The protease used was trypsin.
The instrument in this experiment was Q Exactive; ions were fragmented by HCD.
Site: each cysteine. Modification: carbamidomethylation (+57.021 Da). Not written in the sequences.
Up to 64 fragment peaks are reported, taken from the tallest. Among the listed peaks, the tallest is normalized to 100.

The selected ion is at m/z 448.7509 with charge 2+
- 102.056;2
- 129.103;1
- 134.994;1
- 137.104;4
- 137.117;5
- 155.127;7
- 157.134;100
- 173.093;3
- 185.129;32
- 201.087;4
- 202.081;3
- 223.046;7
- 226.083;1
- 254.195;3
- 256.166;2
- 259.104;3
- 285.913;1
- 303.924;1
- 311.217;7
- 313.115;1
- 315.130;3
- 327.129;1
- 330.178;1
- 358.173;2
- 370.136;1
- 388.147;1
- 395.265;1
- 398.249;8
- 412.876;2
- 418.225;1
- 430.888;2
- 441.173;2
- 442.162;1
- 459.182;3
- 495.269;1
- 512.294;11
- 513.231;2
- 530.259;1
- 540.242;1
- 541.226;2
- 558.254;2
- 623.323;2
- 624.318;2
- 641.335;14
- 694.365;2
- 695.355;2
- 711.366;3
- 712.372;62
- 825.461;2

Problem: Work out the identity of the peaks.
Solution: 157.134 is a2; 712.372 is y7; 185.129 is b2; 641.335 is y6; 512.294 is y5; 398.249 is y4; 155.127 is y1; 311.217 is y3; 137.117 is y1-18; 201.087 is internal AE; 259.104 is internal NSG; 254.195 is y2; 173.093 is internal AE-28; 202.081 is internal NS; 315.130 is internal AEN; 694.365 is y7-18; 623.323 is y6-18; 825.461 is y8; 256.166 is b3; 102.056 is immonium E; 358.173 is internal NSGV; 495.269 is y5-17; 388.147 is internal ENSG

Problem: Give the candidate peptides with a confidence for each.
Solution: ALAENSGVK(+8) (almost certain)

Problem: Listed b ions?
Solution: b2 and b3.